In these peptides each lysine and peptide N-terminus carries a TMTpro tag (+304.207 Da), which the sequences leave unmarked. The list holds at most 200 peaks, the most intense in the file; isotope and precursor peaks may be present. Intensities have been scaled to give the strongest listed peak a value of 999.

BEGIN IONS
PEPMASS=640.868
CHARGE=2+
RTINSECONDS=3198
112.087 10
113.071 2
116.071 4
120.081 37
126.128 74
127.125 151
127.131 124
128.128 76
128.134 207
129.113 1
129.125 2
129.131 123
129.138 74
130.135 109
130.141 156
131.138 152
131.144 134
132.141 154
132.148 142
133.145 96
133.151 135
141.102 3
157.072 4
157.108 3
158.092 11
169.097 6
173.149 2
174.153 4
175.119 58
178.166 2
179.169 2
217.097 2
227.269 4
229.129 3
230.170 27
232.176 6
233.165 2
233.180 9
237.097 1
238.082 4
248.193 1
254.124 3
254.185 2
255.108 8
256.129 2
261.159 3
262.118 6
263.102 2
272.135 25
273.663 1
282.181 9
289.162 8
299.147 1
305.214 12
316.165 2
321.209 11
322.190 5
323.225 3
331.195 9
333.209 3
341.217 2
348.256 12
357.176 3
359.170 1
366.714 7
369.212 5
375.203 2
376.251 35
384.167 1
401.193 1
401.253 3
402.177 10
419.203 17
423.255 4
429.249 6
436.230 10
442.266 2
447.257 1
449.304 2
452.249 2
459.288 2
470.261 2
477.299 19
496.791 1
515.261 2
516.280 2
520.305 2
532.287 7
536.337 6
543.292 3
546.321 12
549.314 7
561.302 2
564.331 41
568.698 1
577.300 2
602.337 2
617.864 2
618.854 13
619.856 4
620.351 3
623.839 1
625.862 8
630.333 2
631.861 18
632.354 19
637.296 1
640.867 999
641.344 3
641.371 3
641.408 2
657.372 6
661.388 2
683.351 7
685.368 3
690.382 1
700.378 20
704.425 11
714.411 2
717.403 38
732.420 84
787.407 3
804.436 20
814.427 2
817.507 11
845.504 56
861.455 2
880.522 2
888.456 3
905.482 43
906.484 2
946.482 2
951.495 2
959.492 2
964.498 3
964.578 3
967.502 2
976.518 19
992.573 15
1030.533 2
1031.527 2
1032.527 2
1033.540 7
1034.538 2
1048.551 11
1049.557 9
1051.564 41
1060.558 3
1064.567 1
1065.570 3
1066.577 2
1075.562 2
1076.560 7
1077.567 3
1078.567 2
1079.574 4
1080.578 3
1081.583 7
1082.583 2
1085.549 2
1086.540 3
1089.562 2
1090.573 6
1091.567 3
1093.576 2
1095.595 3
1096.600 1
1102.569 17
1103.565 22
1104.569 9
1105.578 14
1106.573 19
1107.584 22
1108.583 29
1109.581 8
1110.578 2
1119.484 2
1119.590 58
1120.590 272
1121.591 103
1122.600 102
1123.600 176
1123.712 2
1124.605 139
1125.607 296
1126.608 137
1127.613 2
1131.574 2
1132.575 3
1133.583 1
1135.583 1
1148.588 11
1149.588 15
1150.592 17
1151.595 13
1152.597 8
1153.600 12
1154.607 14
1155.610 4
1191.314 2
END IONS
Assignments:
- y1 +R, 175.119
- y2 +N, 289.162
- y3 +F, 436.230
- y4 +L, 549.314
- y6 +PA, 717.403
- y7 +S, 804.436
- y8 +T, 905.482
- b1 +A, 376.251
- b2 +T, 477.299
- b3 +S, 564.331
- b4 +P, 661.388
- b5 +A, 732.420
- b6 +L, 845.504
- b7 +F, 992.573
- y1-H2O, 157.108
- y1-NH3, 158.092
- y2-NH3, 272.135
- y3-NH3, 419.203
- y4-NH3, 532.287
- y6-NH3, 700.378
- y7-NH3, 787.407
- y8-NH3, 888.456
- b2-H2O, 459.288
- b3-H2O, 546.321
- b5-H2O, 714.411
- a1, 348.256
- a2, 449.304
- a3, 536.337
- a5, 704.425
- a6, 817.507
- a7, 964.578
- precursor-H2O++, 631.861
- precursor-NH3++, 632.354
- precursor++, 640.867
- internal SPA, 256.129
- internal PAL, 282.181
- internal TSPA, 357.176
- internal SPAL, 369.212
- internal LFN, 375.203
- internal PALF, 429.249
- internal PALFN, 543.292
- Imm-R-NH3, 112.087
- Imm-F, 120.081
- Imm-R, 129.113
- tag ion, 305.214
- reporter ion, 126.128
- reporter ion, 127.125
- reporter ion, 127.131
- reporter ion, 128.128
- reporter ion, 128.134
- reporter ion, 129.125
- reporter ion, 129.131
- reporter ion, 129.138
- reporter ion, 130.135
- reporter ion, 130.141
- reporter ion, 131.138
- reporter ion, 131.144
- reporter ion, 132.141
- reporter ion, 132.148
- reporter ion, 133.145
- reporter ion, 133.151
- precursor++ isotope, 641.371
- y8 isotope, 906.484
Shortlist:
- ATSPALFNR	very high, 99%
PTMs: only the fixed ones
Theoretical neutral mass: 1279.7209 Da
Cleavages seen: 8 of 8
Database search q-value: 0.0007
Protein: Cytoplasmic dynein 1 heavy chain 1 (DYNC1H1, Q14204)
Residues: 3080-3088
Cleavage: one end was not made by the enzyme

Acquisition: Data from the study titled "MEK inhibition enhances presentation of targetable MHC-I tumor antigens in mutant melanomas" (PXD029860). This one is from Homo sapiens. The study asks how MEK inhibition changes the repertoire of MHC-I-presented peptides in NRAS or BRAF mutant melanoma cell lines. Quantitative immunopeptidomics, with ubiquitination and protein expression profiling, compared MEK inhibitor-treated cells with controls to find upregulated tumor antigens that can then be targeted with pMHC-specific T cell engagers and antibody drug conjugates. Conditions of this sample: strain: SK-MEL-28; material: melanoma cells. Digestion enzyme: trypsin. MS instrument: Orbitrap Exploris 480 | fragmentation: HCD.